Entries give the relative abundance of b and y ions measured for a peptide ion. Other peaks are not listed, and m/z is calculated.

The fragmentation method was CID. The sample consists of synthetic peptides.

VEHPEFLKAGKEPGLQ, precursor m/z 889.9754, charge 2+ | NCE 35
mass:366.177, h:28, assignment:b3
mass:414.235, h:45, assignment:y4
mass:526.282, h:1, assignment:b9(2+)
mass:543.277, h:4, assignment:y5
mass:592.273, h:6, assignment:b5
mass:618.840, h:2, assignment:b11(2+)
mass:658.864, h:2, assignment:y12(2+)
mass:671.372, h:5, assignment:y6
mass:683.362, h:1, assignment:b12(2+)
mass:707.390, h:23, assignment:y13(2+)
mass:728.394, h:16, assignment:y7
mass:731.888, h:2, assignment:b13(2+)
mass:739.341, h:12, assignment:b6
mass:760.399, h:4, assignment:b14(2+)
mass:775.920, h:73, assignment:y14(2+)
mass:799.431, h:24, assignment:y8
mass:816.941, h:100, assignment:b15(2+)
mass:840.441, h:5, assignment:y15(2+)
mass:852.425, h:24, assignment:b7
mass:927.526, h:20, assignment:y9
mass:980.520, h:15, assignment:b8
mass:1040.610, h:11, assignment:y10
mass:1051.557, h:8, assignment:b9
mass:1108.579, h:6, assignment:b10
mass:1187.678, h:13, assignment:y11
mass:1236.674, h:21, assignment:b11
mass:1316.721, h:8, assignment:y12
mass:1365.716, h:41, assignment:b12
mass:1413.774, h:64, assignment:y13
mass:1632.874, h:2, assignment:b15

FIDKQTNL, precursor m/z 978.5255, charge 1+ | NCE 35
mass:376.187, h:10, assignment:b3
mass:475.251, h:6, assignment:y4
mass:504.282, h:25, assignment:b4
mass:603.346, h:25, assignment:y5
mass:632.340, h:100, assignment:b5
mass:718.373, h:41, assignment:y6
mass:733.388, h:55, assignment:b6
mass:831.457, h:3, assignment:y7
mass:847.431, h:71, assignment:b7

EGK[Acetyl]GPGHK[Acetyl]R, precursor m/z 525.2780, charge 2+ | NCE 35
mass:175.119, h:11, assignment:y1
mass:187.071, h:1, assignment:b2
mass:270.156, h:2, assignment:y4(2+)
mass:318.682, h:11, assignment:y5(2+)
mass:345.224, h:38, assignment:y2
mass:347.193, h:26, assignment:y6(2+)
mass:357.177, h:47, assignment:b3
mass:414.198, h:13, assignment:b4
mass:432.246, h:38, assignment:y7(2+)
mass:438.222, h:3, assignment:b8(2+)
mass:460.757, h:50, assignment:y8(2+)
mass:482.283, h:29, assignment:y3
mass:511.251, h:4, assignment:b5
mass:539.305, h:8, assignment:y4
mass:568.273, h:1, assignment:b6
mass:636.358, h:59, assignment:y5
mass:693.379, h:100, assignment:y6
mass:705.331, h:47, assignment:b7
mass:875.437, h:11, assignment:b8
mass:920.506, h:3, assignment:y8

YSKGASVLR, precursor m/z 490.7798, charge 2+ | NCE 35
mass:175.119, h:3, assignment:y1
mass:251.103, h:3, assignment:b2
mass:288.203, h:2, assignment:y2
mass:365.732, h:61, assignment:y7(2+)
mass:379.198, h:3, assignment:b3
mass:387.271, h:2, assignment:y3
mass:409.248, h:29, assignment:y8(2+)
mass:436.219, h:3, assignment:b4
mass:474.303, h:12, assignment:y4
mass:507.256, h:3, assignment:b5
mass:545.341, h:11, assignment:y5
mass:602.362, h:100, assignment:y6
mass:693.357, h:1, assignment:b7
mass:730.457, h:14, assignment:y7
mass:806.441, h:2, assignment:b8
mass:817.489, h:4, assignment:y8

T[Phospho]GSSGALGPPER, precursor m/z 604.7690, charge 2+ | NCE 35
mass:175.119, h:1, assignment:y1
mass:239.043, h:2, assignment:b2
mass:304.162, h:1, assignment:y2
mass:326.075, h:4, assignment:b3
mass:401.214, h:4, assignment:y3
mass:413.107, h:2, assignment:b4
mass:442.235, h:2, assignment:y9(2+)
mass:470.128, h:5, assignment:b5
mass:485.751, h:4, assignment:y10(2+)
mass:498.267, h:100, assignment:y4
mass:514.262, h:3, assignment:y11(2+)
mass:541.165, h:12, assignment:b6
mass:654.249, h:23, assignment:b7
mass:668.373, h:48, assignment:y6
mass:711.271, h:22, assignment:b8
mass:739.410, h:13, assignment:y7
mass:796.431, h:14, assignment:y8
mass:808.324, h:1, assignment:b9
mass:883.463, h:18, assignment:y9
mass:1034.419, h:2, assignment:b11

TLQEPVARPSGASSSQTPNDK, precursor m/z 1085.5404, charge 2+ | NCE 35
mass:343.198, h:3, assignment:b3
mass:376.183, h:5, assignment:y3
mass:472.240, h:6, assignment:b4
mass:473.235, h:51, assignment:y4
mass:540.296, h:2, assignment:b10(2+)
mass:546.252, h:1, assignment:y11(2+)
mass:569.293, h:2, assignment:b5
mass:574.283, h:17, assignment:y5
mass:647.841, h:2, assignment:b13(2+)
mass:668.361, h:3, assignment:b6
mass:691.357, h:2, assignment:b14(2+)
mass:702.342, h:6, assignment:y6
mass:716.345, h:1, assignment:y14(2+)
mass:734.873, h:2, assignment:b15(2+)
mass:739.398, h:5, assignment:b7
mass:751.863, h:1, assignment:y15(2+)
mass:789.374, h:10, assignment:y7
mass:798.902, h:3, assignment:b16(2+)
mass:849.924, h:59, assignment:y17(2+)
mass:876.406, h:11, assignment:y8
mass:895.500, h:56, assignment:b8
mass:897.953, h:3, assignment:b18(2+)
mass:914.445, h:8, assignment:y18(2+)
mass:954.974, h:6, assignment:b19(2+)
mass:963.438, h:14, assignment:y9
mass:978.474, h:23, assignment:y19(2+)
mass:992.552, h:3, assignment:b9
mass:1012.488, h:23, assignment:b20(2+)
mass:1034.475, h:6, assignment:y10
mass:1091.496, h:3, assignment:y11
mass:1136.606, h:5, assignment:b11
mass:1178.528, h:2, assignment:y12
mass:1207.643, h:23, assignment:b12
mass:1275.581, h:40, assignment:y13
mass:1294.675, h:9, assignment:b13
mass:1381.707, h:19, assignment:b14
mass:1431.682, h:12, assignment:y14
mass:1468.739, h:14, assignment:b15
mass:1502.719, h:11, assignment:y15
mass:1596.798, h:31, assignment:b16
mass:1601.788, h:3, assignment:y16
mass:1697.845, h:100, assignment:b17
mass:1698.841, h:78, assignment:y17
mass:1827.883, h:2, assignment:y18

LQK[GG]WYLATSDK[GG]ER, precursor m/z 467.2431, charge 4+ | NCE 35
mass:175.119, h:5, assignment:y1
mass:242.150, h:21, assignment:b2
mass:242.648, h:5, assignment:b3(2+)
mass:250.124, h:2, assignment:y5(3+)
mass:273.653, h:9, assignment:y3(2+)
mass:283.807, h:2, assignment:y6(3+)
mass:304.162, h:10, assignment:y2
mass:307.486, h:8, assignment:y7(3+)
mass:331.167, h:3, assignment:y4(2+)
mass:335.687, h:42, assignment:b4(2+)
mass:345.181, h:28, assignment:y8(3+)
mass:374.683, h:28, assignment:y5(2+)
mass:399.535, h:39, assignment:y9(3+)
mass:417.219, h:93, assignment:b5(2+)
mass:425.207, h:66, assignment:y6(2+)
mass:460.725, h:72, assignment:y7(2+)
mass:473.761, h:14, assignment:b6(2+)
mass:484.288, h:9, assignment:b3
mass:509.279, h:17, assignment:b7(2+)
mass:517.267, h:100, assignment:y8(2+)
mass:521.604, h:3, assignment:b11(3+)
mass:542.274, h:33, assignment:y11(3+)
mass:546.299, h:11, assignment:y3
mass:559.803, h:9, assignment:b8(2+)
mass:564.618, h:4, assignment:b12(3+)
mass:584.960, h:26, assignment:y12(3+)
mass:598.799, h:60, assignment:y9(2+)
mass:603.319, h:4, assignment:b9(2+)
mass:661.326, h:14, assignment:y4
mass:670.367, h:17, assignment:b4
mass:691.839, h:11, assignment:y10(2+)
mass:748.358, h:15, assignment:y5
mass:833.430, h:12, assignment:b5
mass:849.406, h:5, assignment:y6
mass:920.443, h:2, assignment:y7
mass:946.515, h:2, assignment:b6

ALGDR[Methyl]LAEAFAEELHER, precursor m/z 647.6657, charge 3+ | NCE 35
mass:185.128, h:1, assignment:b2
mass:221.114, h:9, assignment:y3(2+)
mass:242.150, h:7, assignment:b3
mass:264.150, h:1, assignment:b5(2+)
mass:277.656, h:6, assignment:y4(2+)
mass:304.162, h:22, assignment:y2
mass:320.692, h:2, assignment:b6(2+)
mass:342.177, h:14, assignment:y5(2+)
mass:356.211, h:4, assignment:b7(2+)
mass:357.177, h:4, assignment:b4
mass:406.698, h:11, assignment:y6(2+)
mass:420.732, h:10, assignment:b8(2+)
mass:441.220, h:61, assignment:y3
mass:442.217, h:51, assignment:y7(2+)
mass:456.251, h:24, assignment:b9(2+)
mass:515.751, h:49, assignment:y8(2+)
mass:527.294, h:22, assignment:b5
mass:529.785, h:26, assignment:b10(2+)
mass:551.270, h:43, assignment:y9(2+)
mass:554.305, h:67, assignment:y4
mass:565.304, h:30, assignment:b11(2+)
mass:615.791, h:40, assignment:y10(2+)
mass:629.825, h:100, assignment:b12(2+)
mass:640.378, h:21, assignment:b6
mass:683.347, h:60, assignment:y5
mass:694.346, h:44, assignment:b13(2+)
mass:707.852, h:23, assignment:y12(2+)
mass:711.415, h:29, assignment:b7
mass:792.910, h:36, assignment:y13(2+)
mass:812.390, h:87, assignment:y6
mass:819.418, h:41, assignment:b15(2+)
mass:840.457, h:65, assignment:b8
mass:850.424, h:21, assignment:y14(2+)
mass:878.934, h:40, assignment:y15(2+)
mass:883.427, h:99, assignment:y7
mass:883.939, h:42, assignment:b16(2+)
mass:911.495, h:70, assignment:b9
mass:935.476, h:5, assignment:y16(2+)
mass:1030.495, h:18, assignment:y8
mass:1058.563, h:29, assignment:b10
mass:1101.532, h:6, assignment:y9
mass:1129.600, h:11, assignment:b11
mass:1230.575, h:1, assignment:y10
mass:1258.643, h:6, assignment:b12
mass:1387.685, h:3, assignment:b13
mass:1500.769, h:5, assignment:b14

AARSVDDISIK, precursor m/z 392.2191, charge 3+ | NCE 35
mass:143.081, h:5, assignment:b2
mass:147.113, h:6, assignment:y1
mass:230.660, h:12, assignment:y4(2+)
mass:243.145, h:15, assignment:b5(2+)
mass:260.197, h:4, assignment:y2
mass:288.174, h:6, assignment:y5(2+)
mass:299.183, h:5, assignment:b3
mass:300.659, h:47, assignment:b6(2+)
mass:345.687, h:23, assignment:y6(2+)
mass:347.229, h:100, assignment:y3
mass:358.172, h:21, assignment:b7(2+)
mass:386.215, h:38, assignment:b4
mass:414.714, h:14, assignment:b8(2+)
mass:458.230, h:6, assignment:b9(2+)
mass:460.313, h:27, assignment:y4
mass:485.283, h:23, assignment:b5
mass:516.788, h:32, assignment:y9(2+)
mass:552.306, h:21, assignment:y10(2+)
mass:575.340, h:43, assignment:y5
mass:600.310, h:11, assignment:b6
mass:690.367, h:46, assignment:y6
mass:715.337, h:28, assignment:b7

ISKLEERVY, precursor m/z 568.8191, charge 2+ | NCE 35
mass:182.081, h:6, assignment:y1
mass:201.123, h:2, assignment:b2
mass:281.150, h:2, assignment:y2
mass:286.176, h:3, assignment:b5(2+)
mass:329.218, h:9, assignment:b3
mass:404.714, h:1, assignment:y6(2+)
mass:428.748, h:5, assignment:b7(2+)
mass:437.251, h:17, assignment:y3
mass:442.302, h:22, assignment:b4
mass:468.761, h:100, assignment:y7(2+)
mass:478.282, h:43, assignment:b8(2+)
mass:512.277, h:65, assignment:y8(2+)
mass:695.336, h:56, assignment:y5
mass:700.388, h:4, assignment:b6
mass:808.420, h:64, assignment:y6
mass:856.489, h:4, assignment:b7
mass:936.515, h:13, assignment:y7
mass:955.557, h:8, assignment:b8
mass:1023.547, h:4, assignment:y8

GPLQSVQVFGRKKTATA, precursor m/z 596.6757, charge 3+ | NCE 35
mass:268.166, h:6, assignment:b3
mass:396.224, h:6, assignment:b4
mass:416.754, h:3, assignment:y8(2+)
mass:483.256, h:2, assignment:b5
mass:490.288, h:5, assignment:y9(2+)
mass:491.282, h:4, assignment:y5
mass:539.822, h:7, assignment:y10(2+)
mass:582.325, h:2, assignment:b6
mass:585.325, h:9, assignment:b11(2+)
mass:603.851, h:6, assignment:y11(2+)
mass:653.385, h:14, assignment:y12(2+)
mass:696.902, h:60, assignment:y13(2+)
mass:760.931, h:100, assignment:y14(2+)
mass:763.944, h:2, assignment:b14(2+)
mass:799.462, h:6, assignment:b15(2+)
mass:809.452, h:3, assignment:b8
mass:817.473, h:59, assignment:y15(2+)
mass:849.986, h:2, assignment:b16(2+)
mass:979.568, h:1, assignment:y9

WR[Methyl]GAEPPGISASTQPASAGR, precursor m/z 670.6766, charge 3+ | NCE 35
mass:232.140, h:2, assignment:y2
mass:279.653, h:3, assignment:y6(2+)
mass:303.178, h:3, assignment:y3
mass:356.182, h:2, assignment:b6(2+)
mass:357.203, h:2, assignment:b2
mass:390.210, h:8, assignment:y4
mass:394.206, h:2, assignment:y8(2+)
mass:433.219, h:5, assignment:b8(2+)
mass:437.723, h:3, assignment:y9(2+)
mass:461.247, h:4, assignment:y5
mass:473.241, h:6, assignment:y10(2+)
mass:485.262, h:3, assignment:b4
mass:489.761, h:21, assignment:b9(2+)
mass:516.757, h:8, assignment:y11(2+)
mass:533.277, h:12, assignment:b10(2+)
mass:558.299, h:64, assignment:y6
mass:568.796, h:27, assignment:b11(2+)
mass:573.299, h:8, assignment:y12(2+)
mass:601.810, h:5, assignment:y13(2+)
mass:612.312, h:31, assignment:b12(2+)
mass:614.305, h:12, assignment:b5
mass:650.336, h:10, assignment:y14(2+)
mass:662.836, h:29, assignment:b13(2+)
mass:686.358, h:13, assignment:y7
mass:698.863, h:8, assignment:y15(2+)
mass:711.357, h:3, assignment:b6
mass:726.865, h:100, assignment:b14(2+)
mass:763.384, h:1, assignment:y16(2+)
mass:775.392, h:4, assignment:b15(2+)
mass:787.406, h:22, assignment:y8
mass:798.902, h:1, assignment:y17(2+)
mass:810.910, h:8, assignment:b16(2+)
mass:827.413, h:1, assignment:y18(2+)
mass:854.426, h:7, assignment:b17(2+)
mass:865.432, h:2, assignment:b8
mass:874.438, h:20, assignment:y9
mass:889.945, h:11, assignment:b18(2+)
mass:912.472, h:31, assignment:y19(2+)
mass:918.455, h:2, assignment:b19(2+)
mass:945.475, h:4, assignment:y10
mass:978.516, h:8, assignment:b9
mass:1032.507, h:6, assignment:y11
mass:1065.548, h:3, assignment:b10
mass:1136.585, h:4, assignment:b11
mass:1223.617, h:3, assignment:b12
mass:1324.664, h:1, assignment:b13

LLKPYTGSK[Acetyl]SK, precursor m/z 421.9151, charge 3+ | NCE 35
mass:147.113, h:2, assignment:y1
mass:227.175, h:18, assignment:b2
mass:234.145, h:3, assignment:y2
mass:246.145, h:2, assignment:y4(2+)
mass:274.656, h:5, assignment:y5(2+)
mass:308.197, h:3, assignment:b5(2+)
mass:325.179, h:9, assignment:y6(2+)
mass:355.270, h:1, assignment:b3
mass:358.721, h:15, assignment:b6(2+)
mass:387.231, h:5, assignment:b7(2+)
mass:404.250, h:10, assignment:y3
mass:406.711, h:1, assignment:y7(2+)
mass:430.747, h:1, assignment:b8(2+)
mass:455.237, h:5, assignment:y8(2+)
mass:491.282, h:9, assignment:y4
mass:515.800, h:2, assignment:b9(2+)
mass:519.285, h:100, assignment:y9(2+)
mass:548.304, h:29, assignment:y5
mass:559.316, h:4, assignment:b10(2+)
mass:575.827, h:39, assignment:y10(2+)
mass:615.386, h:18, assignment:b5
mass:649.352, h:3, assignment:y6
mass:716.434, h:3, assignment:b6
mass:773.456, h:1, assignment:b7
mass:909.468, h:3, assignment:y8